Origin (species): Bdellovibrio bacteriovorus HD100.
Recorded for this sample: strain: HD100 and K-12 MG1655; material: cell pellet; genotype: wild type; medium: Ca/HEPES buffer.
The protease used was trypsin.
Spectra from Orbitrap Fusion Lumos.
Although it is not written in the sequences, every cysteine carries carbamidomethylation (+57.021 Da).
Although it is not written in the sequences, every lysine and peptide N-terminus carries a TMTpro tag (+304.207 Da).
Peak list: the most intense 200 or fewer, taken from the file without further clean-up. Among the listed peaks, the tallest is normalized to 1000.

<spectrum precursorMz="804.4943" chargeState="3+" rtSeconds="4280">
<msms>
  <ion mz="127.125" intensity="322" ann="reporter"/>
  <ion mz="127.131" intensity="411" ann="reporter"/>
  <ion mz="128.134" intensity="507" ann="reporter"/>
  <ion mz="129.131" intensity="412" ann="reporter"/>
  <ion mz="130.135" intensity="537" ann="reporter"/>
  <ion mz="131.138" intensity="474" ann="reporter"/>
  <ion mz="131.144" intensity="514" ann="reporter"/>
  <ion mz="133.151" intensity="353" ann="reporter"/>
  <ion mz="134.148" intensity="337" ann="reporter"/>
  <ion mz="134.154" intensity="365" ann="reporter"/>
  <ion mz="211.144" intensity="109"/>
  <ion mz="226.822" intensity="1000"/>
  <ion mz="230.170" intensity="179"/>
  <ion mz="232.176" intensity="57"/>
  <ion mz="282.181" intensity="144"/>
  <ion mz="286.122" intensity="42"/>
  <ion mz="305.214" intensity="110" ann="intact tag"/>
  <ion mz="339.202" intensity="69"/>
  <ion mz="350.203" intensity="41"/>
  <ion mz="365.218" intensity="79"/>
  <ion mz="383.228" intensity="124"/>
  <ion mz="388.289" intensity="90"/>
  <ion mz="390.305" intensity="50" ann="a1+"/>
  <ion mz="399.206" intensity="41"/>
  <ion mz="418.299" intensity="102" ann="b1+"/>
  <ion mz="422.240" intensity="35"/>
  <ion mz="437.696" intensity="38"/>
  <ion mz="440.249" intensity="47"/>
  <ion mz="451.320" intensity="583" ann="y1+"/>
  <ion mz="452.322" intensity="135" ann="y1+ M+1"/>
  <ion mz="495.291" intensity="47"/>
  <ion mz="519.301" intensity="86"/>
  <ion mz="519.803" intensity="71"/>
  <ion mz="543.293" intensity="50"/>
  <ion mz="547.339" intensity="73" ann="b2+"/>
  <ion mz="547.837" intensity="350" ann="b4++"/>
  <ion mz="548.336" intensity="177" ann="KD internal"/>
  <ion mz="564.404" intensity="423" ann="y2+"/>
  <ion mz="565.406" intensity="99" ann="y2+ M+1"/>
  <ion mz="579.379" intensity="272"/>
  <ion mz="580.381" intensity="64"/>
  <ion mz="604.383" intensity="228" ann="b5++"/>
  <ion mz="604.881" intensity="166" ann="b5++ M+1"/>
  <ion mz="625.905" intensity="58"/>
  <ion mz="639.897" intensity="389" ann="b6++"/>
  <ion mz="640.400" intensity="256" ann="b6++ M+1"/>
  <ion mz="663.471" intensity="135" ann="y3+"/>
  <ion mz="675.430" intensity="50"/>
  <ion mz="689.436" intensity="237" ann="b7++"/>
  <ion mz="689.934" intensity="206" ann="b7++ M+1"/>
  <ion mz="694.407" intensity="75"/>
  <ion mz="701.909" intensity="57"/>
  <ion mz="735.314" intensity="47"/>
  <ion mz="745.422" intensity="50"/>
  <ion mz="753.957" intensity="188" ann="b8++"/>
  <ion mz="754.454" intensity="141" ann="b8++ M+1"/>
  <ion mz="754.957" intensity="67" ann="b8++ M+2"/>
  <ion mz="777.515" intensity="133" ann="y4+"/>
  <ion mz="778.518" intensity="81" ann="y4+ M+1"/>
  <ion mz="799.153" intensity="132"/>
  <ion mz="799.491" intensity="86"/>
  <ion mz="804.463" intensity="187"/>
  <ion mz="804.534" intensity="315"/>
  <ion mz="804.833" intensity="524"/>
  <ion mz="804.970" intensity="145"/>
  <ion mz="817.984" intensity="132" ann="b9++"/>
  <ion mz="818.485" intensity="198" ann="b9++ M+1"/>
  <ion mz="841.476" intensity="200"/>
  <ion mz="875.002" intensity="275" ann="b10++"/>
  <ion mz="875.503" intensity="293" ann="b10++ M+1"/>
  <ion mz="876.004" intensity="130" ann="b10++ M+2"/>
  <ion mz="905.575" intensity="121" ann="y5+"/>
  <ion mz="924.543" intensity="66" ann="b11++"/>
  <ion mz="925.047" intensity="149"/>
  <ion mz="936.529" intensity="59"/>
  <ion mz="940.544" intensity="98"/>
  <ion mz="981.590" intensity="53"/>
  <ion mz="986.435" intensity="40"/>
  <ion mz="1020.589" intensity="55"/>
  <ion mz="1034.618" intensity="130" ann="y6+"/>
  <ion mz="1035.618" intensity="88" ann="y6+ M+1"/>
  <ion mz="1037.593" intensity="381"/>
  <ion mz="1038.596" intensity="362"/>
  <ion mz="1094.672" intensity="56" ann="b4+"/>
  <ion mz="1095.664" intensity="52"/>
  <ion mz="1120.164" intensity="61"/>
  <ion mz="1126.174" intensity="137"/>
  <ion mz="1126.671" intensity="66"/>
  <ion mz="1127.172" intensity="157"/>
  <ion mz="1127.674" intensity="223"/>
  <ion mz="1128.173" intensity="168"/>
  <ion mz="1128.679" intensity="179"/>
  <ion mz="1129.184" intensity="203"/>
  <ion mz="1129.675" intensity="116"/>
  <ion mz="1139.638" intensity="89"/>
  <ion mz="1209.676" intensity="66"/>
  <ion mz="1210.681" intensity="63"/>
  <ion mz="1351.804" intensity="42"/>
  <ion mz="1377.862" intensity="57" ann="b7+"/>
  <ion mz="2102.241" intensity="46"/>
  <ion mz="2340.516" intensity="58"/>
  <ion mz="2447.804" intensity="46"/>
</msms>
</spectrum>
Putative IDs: {"LEKDLAVEQNVIK": 0.99}
PTMs: only the fixed ones; Elemental formula: C90[13C]21H190N20[15N]6O31; Precursor mass error: -0.3 ppm; Matched intensity: 57%; Bonds covered: 11 of 12; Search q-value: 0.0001; Source protein: DNA-directed RNA polymerase subunit beta (rpoB, Q6MJ09); Location: 978-990; Protein's organism: Bdellovibrio bacteriovorus